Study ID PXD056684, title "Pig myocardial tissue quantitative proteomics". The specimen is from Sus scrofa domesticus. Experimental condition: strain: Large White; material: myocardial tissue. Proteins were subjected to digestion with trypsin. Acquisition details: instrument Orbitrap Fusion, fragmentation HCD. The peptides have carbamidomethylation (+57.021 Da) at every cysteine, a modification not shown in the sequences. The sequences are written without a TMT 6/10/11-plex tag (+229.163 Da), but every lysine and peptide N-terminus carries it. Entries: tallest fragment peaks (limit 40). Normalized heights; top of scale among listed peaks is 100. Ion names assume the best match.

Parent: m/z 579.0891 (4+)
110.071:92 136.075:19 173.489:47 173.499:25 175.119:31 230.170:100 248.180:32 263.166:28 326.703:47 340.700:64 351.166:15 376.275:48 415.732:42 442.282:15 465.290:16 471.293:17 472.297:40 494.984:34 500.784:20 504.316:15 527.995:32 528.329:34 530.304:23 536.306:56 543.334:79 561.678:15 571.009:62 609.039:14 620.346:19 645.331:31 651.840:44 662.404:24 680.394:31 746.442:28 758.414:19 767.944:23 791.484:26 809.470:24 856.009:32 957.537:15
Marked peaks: 110.071: imm. H | 136.075: imm. Y | 230.170: tag ion | 340.700: b4++ | 376.275: y1 | 472.297: b2 | 536.306: y2 | 543.334: b3 | 680.394: b4 | 746.442: y4 | 767.944: y9++ | 957.537: y6
Possible identities:
- IEAHVYGKPNPICK	0.99
Chemical formula: C97[13C]12H176N23[15N]3O26S
Calculated mass: 2312.3283 Da
Matched intensity: 43%
Bond coverage: 8 of 13
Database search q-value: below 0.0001
Neutral mass: 2312.327 Da
Order not fixed by the main ion series: I1-E2, Y6-K8, P9-N10, P11-I12